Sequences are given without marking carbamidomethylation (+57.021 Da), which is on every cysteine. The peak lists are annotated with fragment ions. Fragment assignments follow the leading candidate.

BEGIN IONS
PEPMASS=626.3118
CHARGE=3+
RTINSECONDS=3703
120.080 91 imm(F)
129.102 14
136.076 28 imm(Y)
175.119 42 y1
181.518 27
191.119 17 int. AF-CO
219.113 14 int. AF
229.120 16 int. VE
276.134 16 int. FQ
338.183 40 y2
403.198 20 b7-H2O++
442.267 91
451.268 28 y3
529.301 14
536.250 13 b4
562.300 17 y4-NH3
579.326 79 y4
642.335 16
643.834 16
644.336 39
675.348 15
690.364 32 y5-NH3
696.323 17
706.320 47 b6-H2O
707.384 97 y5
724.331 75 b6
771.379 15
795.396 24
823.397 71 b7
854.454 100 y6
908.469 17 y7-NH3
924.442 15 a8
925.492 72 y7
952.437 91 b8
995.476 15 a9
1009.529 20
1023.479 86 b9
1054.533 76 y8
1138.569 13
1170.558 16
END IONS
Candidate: YRSESTVEAFQQIYR 99%
Mods: none
Calculated mass: 1875.9115 Da
Mass error: +1.1 ppm
Explained intensity: 78%
From protein: MC family transporter, putative (TGME49_249702, A0A125YVW4)
Position in protein: 47-61
Taxon: Toxoplasma gondii

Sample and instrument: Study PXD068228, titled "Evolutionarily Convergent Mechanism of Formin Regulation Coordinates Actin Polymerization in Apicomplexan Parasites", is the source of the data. Source organism: Toxoplasma gondii ME49. Experimental condition: strain: ME49; extract: in-gel tryptic digest. Proteins were proteolysed with trypsin. Acquisition was done on Orbitrap Eclipse.